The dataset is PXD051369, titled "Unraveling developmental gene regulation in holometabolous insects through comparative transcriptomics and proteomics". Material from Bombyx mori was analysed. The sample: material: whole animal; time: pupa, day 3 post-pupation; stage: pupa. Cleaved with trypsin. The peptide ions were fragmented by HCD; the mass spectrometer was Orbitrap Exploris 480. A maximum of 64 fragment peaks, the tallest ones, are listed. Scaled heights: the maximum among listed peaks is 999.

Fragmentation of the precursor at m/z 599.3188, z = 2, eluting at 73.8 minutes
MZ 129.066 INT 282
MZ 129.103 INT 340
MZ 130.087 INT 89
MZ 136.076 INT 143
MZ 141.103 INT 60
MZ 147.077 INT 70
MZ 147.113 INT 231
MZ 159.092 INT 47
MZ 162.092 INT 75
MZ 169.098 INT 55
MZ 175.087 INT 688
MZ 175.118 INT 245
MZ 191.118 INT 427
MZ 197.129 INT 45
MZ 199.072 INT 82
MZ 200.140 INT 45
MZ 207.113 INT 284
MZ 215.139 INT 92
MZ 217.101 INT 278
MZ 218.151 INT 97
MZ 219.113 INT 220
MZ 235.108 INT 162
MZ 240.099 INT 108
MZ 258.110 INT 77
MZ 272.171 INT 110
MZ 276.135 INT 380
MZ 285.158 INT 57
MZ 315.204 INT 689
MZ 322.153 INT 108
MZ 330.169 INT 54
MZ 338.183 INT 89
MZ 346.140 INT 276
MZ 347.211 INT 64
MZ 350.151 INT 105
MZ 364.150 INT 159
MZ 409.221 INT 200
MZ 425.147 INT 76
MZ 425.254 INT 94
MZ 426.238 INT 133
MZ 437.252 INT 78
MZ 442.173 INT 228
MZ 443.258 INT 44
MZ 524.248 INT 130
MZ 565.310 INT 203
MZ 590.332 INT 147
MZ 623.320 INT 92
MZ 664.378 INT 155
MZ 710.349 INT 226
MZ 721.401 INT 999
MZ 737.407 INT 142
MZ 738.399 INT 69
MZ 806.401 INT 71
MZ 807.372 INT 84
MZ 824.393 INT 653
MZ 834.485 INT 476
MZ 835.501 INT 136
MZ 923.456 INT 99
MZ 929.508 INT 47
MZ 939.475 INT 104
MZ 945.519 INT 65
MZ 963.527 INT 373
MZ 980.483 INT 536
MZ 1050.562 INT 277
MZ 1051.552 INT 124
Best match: FSELGVQVYR [99%]
Calculated monoisotopic mass: 1196.6190 Da | Cleavages seen: 9 of 9 | Protein's organism: Bombyx mori | Measured neutral mass: 1196.623 Da | Residues whose order the peaks leave open: none
Labelled peaks:
MZ 129.066 INT 282 (n/a)
MZ 129.103 INT 340 (n/a)
MZ 130.087 INT 89 (n/a)
MZ 136.076 INT 143 (immonium Y)
MZ 141.103 INT 60 (n/a)
MZ 147.077 INT 70 (n/a)
MZ 147.113 INT 231 (n/a)
MZ 159.092 INT 47 (n/a)
MZ 162.092 INT 75 (n/a)
MZ 169.098 INT 55 (n/a)
MZ 175.087 INT 688 (n/a)
MZ 175.118 INT 245 (y1)
MZ 191.118 INT 427 (n/a)
MZ 197.129 INT 45 (n/a)
MZ 199.072 INT 82 (n/a)
MZ 200.140 INT 45 (n/a)
MZ 207.113 INT 284 (a2)
MZ 215.139 INT 92 (n/a)
MZ 217.101 INT 278 (n/a)
MZ 218.151 INT 97 (n/a)
MZ 219.113 INT 220 (n/a)
MZ 235.108 INT 162 (b2)
MZ 240.099 INT 108 (n/a)
MZ 258.110 INT 77 (n/a)
MZ 272.171 INT 110 (n/a)
MZ 276.135 INT 380 (n/a)
MZ 285.158 INT 57 (internal GVQ)
MZ 315.204 INT 689 (n/a)
MZ 322.153 INT 108 (n/a)
MZ 330.169 INT 54 (internal SEL)
MZ 338.183 INT 89 (y2)
MZ 346.140 INT 276 (b3-H2O)
MZ 347.211 INT 64 (n/a)
MZ 350.151 INT 105 (n/a)
MZ 364.150 INT 159 (b3)
MZ 409.221 INT 200 (n/a)
MZ 425.147 INT 76 (n/a)
MZ 425.254 INT 94 (n/a)
MZ 426.238 INT 133 (n/a)
MZ 437.252 INT 78 (y3)
MZ 442.173 INT 228 (n/a)
MZ 443.258 INT 44 (n/a)
MZ 524.248 INT 130 (n/a)
MZ 565.310 INT 203 (y4)
MZ 590.332 INT 147 (n/a)
MZ 623.320 INT 92 (n/a)
MZ 664.378 INT 155 (y5)
MZ 710.349 INT 226 (n/a)
MZ 721.401 INT 999 (y6)
MZ 737.407 INT 142 (n/a)
MZ 738.399 INT 69 (n/a)
MZ 806.401 INT 71 (n/a)
MZ 807.372 INT 84 (n/a)
MZ 824.393 INT 653 (n/a)
MZ 834.485 INT 476 (y7)
MZ 835.501 INT 136 (n/a)
MZ 923.456 INT 99 (n/a)
MZ 929.508 INT 47 (n/a)
MZ 939.475 INT 104 (n/a)
MZ 945.519 INT 65 (y8-H2O)
MZ 963.527 INT 373 (y8)
MZ 980.483 INT 536 (n/a)
MZ 1050.562 INT 277 (y9)
MZ 1051.552 INT 124 (n/a)